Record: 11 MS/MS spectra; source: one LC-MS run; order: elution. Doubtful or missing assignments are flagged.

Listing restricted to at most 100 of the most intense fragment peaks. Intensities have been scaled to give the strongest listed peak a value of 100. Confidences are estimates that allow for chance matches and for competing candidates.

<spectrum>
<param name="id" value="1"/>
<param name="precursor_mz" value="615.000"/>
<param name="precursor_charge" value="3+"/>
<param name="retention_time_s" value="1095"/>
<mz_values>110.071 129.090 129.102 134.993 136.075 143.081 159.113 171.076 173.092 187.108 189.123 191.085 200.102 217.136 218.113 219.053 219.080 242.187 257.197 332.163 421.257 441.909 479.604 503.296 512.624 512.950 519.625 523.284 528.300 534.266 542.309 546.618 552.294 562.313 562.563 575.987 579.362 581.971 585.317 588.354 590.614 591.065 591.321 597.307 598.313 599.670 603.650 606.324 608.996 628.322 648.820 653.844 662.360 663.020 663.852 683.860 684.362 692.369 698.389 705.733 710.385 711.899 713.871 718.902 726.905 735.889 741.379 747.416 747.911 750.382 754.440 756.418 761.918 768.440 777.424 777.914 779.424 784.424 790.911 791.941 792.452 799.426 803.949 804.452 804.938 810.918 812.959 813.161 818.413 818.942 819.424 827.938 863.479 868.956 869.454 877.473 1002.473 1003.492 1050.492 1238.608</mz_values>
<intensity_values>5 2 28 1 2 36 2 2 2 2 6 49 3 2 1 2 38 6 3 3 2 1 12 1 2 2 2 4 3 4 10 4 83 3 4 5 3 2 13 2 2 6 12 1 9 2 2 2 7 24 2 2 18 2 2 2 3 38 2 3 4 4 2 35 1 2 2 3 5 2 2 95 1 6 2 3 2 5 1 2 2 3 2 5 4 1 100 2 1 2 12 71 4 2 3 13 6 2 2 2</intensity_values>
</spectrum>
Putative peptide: SMIKKPRPTRAEGSDVA
Est. probability: 0.98
Cleavages seen: 8 of 16
Observed mass: 1841.978 Da
Labelled peaks:
y(2)	189.123
a(2)	191.085
b(2)	219.080
internal-IK	242.187
internal-KK	257.197
b(3)	332.163
b(7)^2	421.257
y(15)^3	542.309
b(5)	588.354
precursor-18^3	608.996
y(12)^2	628.322
y(13)-17^2	683.860
y(13)-17^2+i	684.362
y(13)^2	692.369
b(13)^2	726.905
y(14)-18^2	747.416
y(14)-17^2	747.911
y(14)^2	756.418
b(14)-17^2	761.918
y(15)-18^2	803.949
y(15)-17^2	804.452
y(15)^2	812.959
b(15)-17^2	819.424
b(15)^2	827.938
b(16)-17^2	868.956
b(16)-17^2+i	869.454
b(16)^2	877.473
y(12)-17	1238.608

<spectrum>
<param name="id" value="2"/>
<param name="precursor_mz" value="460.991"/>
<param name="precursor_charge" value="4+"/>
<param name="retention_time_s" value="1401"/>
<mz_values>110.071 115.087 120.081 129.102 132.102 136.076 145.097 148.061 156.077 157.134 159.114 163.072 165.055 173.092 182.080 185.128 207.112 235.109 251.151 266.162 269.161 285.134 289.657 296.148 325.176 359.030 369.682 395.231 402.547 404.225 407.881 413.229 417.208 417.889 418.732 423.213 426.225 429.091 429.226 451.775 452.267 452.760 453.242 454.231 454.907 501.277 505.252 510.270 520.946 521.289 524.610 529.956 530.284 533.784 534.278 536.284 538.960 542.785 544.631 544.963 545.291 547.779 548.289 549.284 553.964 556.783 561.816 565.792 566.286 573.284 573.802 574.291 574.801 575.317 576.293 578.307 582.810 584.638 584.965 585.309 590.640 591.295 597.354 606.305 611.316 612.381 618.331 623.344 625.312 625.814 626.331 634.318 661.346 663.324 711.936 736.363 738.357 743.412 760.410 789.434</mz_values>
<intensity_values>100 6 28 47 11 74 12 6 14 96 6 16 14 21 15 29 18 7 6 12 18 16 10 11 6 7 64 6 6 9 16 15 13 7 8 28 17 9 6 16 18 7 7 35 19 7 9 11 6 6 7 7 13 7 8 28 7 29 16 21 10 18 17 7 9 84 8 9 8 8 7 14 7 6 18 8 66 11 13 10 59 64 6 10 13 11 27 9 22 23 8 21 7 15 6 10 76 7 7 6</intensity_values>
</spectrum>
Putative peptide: AYRNTAQRQEIRTAY
Est. probability: 0.95
Cleavages seen: 10 of 14
Observed mass: 1839.935 Da
Labelled peaks:
Y immonium	136.076
y(1)	182.080
a(2)	207.112
b(2)	235.109
internal-QRQ	413.229
b(4)	505.252
y(4)	510.270
b(13)^3	530.284
y(13)^3	536.284
b(9)^2	545.291
b(14)^3	553.964
y(9)-18^2	573.802
y(9)-17^2	574.291
a(5)	578.307
y(9)^2	582.810
y(14)^3	590.640
b(5)	606.305
y(10)^2	618.331
y(5)	623.344

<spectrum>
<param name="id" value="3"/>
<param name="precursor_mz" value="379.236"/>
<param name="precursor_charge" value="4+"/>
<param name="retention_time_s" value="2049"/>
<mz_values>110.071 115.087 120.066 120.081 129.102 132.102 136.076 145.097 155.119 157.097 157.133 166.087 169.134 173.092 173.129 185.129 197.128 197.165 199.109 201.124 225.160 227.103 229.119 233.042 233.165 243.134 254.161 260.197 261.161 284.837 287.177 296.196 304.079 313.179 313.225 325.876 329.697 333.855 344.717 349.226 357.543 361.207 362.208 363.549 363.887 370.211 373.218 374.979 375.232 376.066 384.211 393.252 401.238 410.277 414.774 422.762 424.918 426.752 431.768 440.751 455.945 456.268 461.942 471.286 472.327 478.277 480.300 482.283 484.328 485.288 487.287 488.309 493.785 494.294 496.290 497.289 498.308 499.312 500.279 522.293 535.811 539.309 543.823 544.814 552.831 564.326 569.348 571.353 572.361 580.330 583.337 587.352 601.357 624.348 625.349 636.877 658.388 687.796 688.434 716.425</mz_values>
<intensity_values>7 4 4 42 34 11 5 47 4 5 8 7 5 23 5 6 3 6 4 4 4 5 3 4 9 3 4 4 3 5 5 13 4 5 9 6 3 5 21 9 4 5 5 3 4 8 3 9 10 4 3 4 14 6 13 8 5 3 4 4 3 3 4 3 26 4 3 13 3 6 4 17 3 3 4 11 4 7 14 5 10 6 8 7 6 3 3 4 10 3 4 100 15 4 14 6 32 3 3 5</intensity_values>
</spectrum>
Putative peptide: KLAPEFAKRNVKL
Est. probability: 0.95
Cleavages seen: 7 of 12
Observed mass: 1512.915 Da
Labelled peaks:
F immonium	120.081
y(1)	132.102
b(4)-17^2	197.128
b(2)-17	225.160
y(2)	260.197
b(5)-18^2	261.161
b(3)-17	296.196
b(3)	313.225
y(8)^3	325.876
b(7)-18^2	370.211
precursor-17^4	374.979
precursor-17^4+i	375.232
b(4)-17	393.252
y(10)^3	401.238
b(4)	410.277
y(7)^2	414.774
y(11)^3	424.918
y(8)^2	488.309
b(5)-17	522.293
y(9)-18^2	543.823
y(9)^2	552.831
y(10)^2	601.357
y(11)^2	636.877

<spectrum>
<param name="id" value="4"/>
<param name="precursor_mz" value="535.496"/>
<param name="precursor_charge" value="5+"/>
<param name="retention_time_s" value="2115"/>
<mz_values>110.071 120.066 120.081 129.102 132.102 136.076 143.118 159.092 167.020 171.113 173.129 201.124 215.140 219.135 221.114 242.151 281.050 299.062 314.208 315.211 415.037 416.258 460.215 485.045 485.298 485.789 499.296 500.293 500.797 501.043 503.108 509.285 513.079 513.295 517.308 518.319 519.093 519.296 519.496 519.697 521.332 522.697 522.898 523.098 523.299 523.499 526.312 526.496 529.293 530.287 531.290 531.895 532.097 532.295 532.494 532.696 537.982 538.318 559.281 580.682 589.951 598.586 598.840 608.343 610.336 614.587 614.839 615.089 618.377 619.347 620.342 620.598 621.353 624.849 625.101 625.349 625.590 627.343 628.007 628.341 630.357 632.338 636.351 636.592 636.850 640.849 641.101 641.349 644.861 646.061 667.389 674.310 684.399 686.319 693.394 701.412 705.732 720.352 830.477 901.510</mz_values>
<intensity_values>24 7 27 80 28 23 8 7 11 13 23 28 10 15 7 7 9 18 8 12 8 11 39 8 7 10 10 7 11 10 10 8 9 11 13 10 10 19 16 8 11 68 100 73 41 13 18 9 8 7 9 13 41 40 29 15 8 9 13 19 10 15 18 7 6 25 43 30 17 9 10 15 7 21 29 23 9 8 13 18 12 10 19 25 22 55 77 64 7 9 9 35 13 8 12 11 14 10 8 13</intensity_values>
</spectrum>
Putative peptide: unassigned
Observed mass: 2672.444 Da

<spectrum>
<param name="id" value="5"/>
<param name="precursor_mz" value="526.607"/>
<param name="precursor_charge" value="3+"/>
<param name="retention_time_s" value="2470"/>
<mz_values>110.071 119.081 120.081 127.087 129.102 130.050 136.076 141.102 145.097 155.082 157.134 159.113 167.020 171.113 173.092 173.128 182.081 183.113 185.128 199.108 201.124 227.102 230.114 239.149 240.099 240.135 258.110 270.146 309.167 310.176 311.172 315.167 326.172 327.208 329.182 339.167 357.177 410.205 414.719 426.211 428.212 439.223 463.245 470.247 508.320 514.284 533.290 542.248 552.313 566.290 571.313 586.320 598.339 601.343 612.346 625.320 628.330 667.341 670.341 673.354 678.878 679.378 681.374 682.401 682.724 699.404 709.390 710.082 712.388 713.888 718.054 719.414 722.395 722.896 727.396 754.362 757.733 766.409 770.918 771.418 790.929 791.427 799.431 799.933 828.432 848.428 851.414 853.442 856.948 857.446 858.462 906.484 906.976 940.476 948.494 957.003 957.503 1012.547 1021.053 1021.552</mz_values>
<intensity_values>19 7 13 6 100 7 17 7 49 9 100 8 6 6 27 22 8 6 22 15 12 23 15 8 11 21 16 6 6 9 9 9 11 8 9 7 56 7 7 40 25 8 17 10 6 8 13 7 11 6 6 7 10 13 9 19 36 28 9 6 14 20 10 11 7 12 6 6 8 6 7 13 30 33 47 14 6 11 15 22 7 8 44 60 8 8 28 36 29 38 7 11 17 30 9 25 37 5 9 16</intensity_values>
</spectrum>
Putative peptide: KLEAEGVPEVSEKY
Est. probability: 0.90
Cleavages seen: 8 of 13
Observed mass: 1576.799 Da
Labelled peaks:
Y immonium	136.076
y(1)	182.081
y(2)	310.176
y(7)^2	426.211
y(3)	439.223
b(5)	571.313
y(5)	625.320
b(6)	628.330
a(7)	699.404
b(7)-18	709.390
b(7)	727.396
y(6)	754.362
y(7)	851.414

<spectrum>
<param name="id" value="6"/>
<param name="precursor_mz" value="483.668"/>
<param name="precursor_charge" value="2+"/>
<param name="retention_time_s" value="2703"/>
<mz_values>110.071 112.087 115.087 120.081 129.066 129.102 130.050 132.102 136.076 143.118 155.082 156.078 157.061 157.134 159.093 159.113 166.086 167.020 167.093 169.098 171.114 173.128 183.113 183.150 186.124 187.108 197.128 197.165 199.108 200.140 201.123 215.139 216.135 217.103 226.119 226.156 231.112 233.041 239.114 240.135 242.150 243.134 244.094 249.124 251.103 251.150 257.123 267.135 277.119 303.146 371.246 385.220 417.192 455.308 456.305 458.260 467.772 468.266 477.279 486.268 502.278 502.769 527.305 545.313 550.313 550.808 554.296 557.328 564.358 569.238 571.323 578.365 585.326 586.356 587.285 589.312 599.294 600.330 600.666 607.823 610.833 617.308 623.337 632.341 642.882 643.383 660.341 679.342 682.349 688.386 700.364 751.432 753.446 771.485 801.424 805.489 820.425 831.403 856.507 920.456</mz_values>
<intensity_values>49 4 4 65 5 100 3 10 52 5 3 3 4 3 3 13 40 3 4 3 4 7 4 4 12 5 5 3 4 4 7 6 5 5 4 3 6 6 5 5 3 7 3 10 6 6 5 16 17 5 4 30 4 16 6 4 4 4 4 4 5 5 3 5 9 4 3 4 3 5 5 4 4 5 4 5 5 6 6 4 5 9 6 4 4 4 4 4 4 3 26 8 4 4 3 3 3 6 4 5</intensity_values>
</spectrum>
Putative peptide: no peptide assigned
Observed mass: 965.321 Da

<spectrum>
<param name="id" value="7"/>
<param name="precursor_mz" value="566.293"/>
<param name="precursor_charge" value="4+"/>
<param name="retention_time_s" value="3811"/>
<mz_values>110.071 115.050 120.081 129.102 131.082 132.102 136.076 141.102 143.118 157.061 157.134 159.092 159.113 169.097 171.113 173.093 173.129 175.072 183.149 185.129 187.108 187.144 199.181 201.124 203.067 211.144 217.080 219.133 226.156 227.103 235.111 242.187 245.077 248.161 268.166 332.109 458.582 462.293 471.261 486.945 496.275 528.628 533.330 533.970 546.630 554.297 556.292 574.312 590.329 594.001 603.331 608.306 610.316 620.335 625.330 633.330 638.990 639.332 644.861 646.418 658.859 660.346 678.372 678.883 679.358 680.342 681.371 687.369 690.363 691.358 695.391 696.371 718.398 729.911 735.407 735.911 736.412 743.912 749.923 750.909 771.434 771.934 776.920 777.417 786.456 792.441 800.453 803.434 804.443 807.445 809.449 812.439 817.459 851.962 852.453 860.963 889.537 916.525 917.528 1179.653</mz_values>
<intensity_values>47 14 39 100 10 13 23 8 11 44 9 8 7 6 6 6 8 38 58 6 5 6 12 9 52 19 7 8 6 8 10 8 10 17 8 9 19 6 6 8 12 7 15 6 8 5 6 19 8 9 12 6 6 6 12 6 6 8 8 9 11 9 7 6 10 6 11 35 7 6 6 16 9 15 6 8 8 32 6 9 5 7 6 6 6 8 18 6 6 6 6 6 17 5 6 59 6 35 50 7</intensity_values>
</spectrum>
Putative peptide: SDEPIPAKELERGVAGAHGLLC
Est. probability: 0.85
Cleavages seen: 7 of 21
Observed mass: 2261.143 Da
Labelled peaks:
H immonium	110.071
a(2)	175.072
b(2)	203.067
y(2)	235.111
b(3)	332.109
y(17)^3	574.312
b(19)^3	638.990
y(20)^3	687.369
y(15)^2	776.920
y(15)^2+i	777.417
y(16)-18^2	803.434
y(16)^2	812.439
y(17)-18^2	851.962
y(17)-17^2	852.453

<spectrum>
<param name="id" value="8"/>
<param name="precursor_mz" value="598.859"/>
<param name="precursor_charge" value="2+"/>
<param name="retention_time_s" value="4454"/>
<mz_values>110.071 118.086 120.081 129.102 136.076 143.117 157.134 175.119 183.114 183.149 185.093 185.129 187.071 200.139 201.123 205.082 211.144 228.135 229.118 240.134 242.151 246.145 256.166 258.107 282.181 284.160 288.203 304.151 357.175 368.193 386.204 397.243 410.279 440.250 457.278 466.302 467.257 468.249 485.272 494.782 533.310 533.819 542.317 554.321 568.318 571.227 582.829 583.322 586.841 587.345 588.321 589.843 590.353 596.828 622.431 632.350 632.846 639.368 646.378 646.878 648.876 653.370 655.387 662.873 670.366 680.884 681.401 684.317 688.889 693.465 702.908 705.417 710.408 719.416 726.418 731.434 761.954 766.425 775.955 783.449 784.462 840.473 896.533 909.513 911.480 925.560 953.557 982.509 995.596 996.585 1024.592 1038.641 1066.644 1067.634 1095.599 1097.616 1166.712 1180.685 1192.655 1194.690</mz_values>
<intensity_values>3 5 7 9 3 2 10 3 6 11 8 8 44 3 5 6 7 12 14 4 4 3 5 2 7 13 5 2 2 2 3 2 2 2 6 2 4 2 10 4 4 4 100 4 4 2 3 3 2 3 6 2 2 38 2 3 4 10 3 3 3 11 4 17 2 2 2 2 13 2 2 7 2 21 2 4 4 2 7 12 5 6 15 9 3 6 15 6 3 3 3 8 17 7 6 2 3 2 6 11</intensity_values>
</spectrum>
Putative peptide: no peptide assigned
Observed mass: 1195.703 Da

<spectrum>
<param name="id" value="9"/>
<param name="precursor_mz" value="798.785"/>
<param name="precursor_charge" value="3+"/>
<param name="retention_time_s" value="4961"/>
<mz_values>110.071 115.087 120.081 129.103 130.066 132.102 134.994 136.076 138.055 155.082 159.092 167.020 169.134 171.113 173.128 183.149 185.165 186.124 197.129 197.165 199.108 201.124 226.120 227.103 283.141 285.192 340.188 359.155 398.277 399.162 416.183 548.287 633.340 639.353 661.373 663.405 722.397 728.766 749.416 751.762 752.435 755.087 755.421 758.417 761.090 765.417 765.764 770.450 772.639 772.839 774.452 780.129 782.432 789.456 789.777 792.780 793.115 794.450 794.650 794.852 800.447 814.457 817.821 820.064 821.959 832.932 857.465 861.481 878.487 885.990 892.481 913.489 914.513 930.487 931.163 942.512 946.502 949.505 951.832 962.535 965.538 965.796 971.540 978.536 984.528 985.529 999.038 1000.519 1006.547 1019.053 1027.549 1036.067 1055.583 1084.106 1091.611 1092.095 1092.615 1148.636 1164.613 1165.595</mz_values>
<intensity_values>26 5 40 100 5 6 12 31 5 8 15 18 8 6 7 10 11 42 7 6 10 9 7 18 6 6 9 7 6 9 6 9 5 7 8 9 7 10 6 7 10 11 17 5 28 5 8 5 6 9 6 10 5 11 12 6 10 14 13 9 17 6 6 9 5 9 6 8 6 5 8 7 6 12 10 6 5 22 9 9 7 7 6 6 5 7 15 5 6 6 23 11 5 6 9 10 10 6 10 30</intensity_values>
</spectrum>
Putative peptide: no peptide assigned
Observed mass: 2393.333 Da

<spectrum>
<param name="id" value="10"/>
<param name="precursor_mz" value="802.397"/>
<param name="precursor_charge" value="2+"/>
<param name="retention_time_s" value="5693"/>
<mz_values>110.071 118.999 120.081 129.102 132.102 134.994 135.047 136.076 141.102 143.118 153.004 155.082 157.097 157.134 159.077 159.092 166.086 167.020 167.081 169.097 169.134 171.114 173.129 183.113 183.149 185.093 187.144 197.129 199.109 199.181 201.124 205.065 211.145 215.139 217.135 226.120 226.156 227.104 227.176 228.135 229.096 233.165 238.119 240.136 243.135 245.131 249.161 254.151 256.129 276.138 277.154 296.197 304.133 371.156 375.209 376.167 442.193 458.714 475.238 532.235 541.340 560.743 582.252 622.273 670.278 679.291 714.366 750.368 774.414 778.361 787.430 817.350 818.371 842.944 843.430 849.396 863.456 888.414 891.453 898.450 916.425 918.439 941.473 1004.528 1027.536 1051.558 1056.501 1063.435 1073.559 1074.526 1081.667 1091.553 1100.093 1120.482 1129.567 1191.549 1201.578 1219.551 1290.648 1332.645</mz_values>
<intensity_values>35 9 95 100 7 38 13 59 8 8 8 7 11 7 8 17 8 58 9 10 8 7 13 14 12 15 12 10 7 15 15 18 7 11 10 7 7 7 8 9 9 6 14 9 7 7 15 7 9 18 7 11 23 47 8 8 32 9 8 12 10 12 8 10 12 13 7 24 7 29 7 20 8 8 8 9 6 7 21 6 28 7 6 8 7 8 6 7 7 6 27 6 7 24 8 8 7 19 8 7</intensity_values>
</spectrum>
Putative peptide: no confident match
Observed mass: 1602.779 Da

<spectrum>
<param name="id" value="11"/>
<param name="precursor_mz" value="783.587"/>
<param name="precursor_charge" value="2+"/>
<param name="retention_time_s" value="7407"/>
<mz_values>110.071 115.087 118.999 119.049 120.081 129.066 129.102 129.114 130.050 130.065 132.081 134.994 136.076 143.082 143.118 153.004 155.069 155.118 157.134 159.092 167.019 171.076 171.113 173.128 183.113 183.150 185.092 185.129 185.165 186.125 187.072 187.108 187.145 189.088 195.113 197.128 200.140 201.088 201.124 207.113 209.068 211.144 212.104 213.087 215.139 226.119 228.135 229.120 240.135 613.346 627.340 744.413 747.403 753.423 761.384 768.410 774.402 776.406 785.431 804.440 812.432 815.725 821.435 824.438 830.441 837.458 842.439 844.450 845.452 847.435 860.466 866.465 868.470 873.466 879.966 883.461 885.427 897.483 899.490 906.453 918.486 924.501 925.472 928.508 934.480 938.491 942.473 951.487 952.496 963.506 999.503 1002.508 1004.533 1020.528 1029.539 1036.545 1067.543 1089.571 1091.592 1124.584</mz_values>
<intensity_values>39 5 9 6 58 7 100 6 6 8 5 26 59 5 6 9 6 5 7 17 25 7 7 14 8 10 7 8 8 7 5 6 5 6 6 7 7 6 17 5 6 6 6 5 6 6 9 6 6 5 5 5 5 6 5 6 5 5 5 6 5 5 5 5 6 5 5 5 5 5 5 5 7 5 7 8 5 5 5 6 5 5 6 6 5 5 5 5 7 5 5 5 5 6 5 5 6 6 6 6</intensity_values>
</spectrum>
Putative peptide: no reliable match
Observed mass: 1565.159 Da

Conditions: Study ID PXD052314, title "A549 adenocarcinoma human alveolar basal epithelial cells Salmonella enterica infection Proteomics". Species in the dataset: Escherichia coli and Homo sapiens. Sample details: strain: A549; material: cells. The analysis was done without digesting the sample with a protease. Spectra were acquired by HCD fragmentation; the instrument was Orbitrap Exploris 480.